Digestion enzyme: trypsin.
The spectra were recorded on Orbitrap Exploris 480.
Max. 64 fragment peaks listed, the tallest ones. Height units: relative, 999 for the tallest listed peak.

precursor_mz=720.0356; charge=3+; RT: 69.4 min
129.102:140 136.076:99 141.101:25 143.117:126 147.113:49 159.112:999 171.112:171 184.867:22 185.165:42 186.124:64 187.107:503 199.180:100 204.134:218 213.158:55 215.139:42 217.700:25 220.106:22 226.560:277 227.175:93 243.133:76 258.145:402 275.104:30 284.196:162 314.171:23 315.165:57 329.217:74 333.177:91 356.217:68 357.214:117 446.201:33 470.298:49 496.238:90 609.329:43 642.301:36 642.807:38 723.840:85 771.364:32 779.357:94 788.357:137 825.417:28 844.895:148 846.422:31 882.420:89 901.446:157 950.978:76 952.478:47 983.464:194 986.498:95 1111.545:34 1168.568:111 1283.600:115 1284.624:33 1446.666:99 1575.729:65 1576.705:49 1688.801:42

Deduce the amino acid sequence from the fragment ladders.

The precursor m/z of 720.0356 at charge 3+ translates to a neutral mass of 2157.085 Da.

Starting from water plus a proton (19.018), the y series reads from the C-terminus:
y1 147.113: +128.095 = K
y2 204.134: +57.021 = G
y3 333.177: +129.043 = E
y4 496.238: +163.061 = Y
y5 609.329: +113.091 = L/I
y? 882.420: +273.091 = a gap (residues unknown)
y? 983.464: +101.044 = T
y? 1111.545: +128.081 = K
y? 1168.568: +57.023 = G
y? 1283.600: +115.032 = D
y? 1446.666: +163.066 = Y
y? 1575.729: +129.063 = E
y? 1688.801: +113.072 = L/I
Subtract the last y ion from the whole peptide (MH+): 469.29 = a gap (residues unknown)

b ladder, read from the N-terminal end, beginning with a proton (1.007):
b2 187.107: +186.100 = a gap that could be S + V
b3 258.145: +71.038 = A
b4 357.214: +99.069 = V
b5 470.298: +113.084 = L/I

That gives [186.100]AVLLEYDGKT[273.091]LYEGK; these steps do not settle the rest. L is written for L/I.

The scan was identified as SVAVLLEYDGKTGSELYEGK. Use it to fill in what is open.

186.100 Da is SV, whose residues add up to 186.100.
273.091 Da is GSE, whose residues add up to 273.096.
Peptide mass: 2157.084 Da (calculated).

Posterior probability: 99%
Annotation: 129.102 = y1-H2O, 136.076 = Imm-Y, 143.117 = internal VA-CO, 147.113 = y1, 159.112 = a2, 171.112 = internal VA, 185.165 = internal VL-CO, 186.124 = y2-H2O, 187.107 = b2, 199.180 = internal LL-CO, 204.134 = y2, 213.158 = internal VL, 215.139 = internal LE-CO, 227.175 = internal LL, 243.133 = internal LE, 258.145 = b3, 284.196 = internal AVL, 315.165 = y3-H2O, 329.217 = a4, 333.177 = y3, 356.217 = internal LLE, 357.214 = b4, 470.298 = b5, 496.238 = y4, 609.329 = y5, 642.301 = y12++, 642.807 = y12++ M+1, 723.840 = y13++, 779.357 = y14-H2O++, 788.357 = y14++, 844.895 = y15++, 882.420 = y8, 901.446 = y16++, 950.978 = y17++, 983.464 = y9, 986.498 = y18++, 1111.545 = y10, 1168.568 = y11, 1283.600 = y12, 1446.666 = y13, 1575.729 = y14, 1688.801 = y15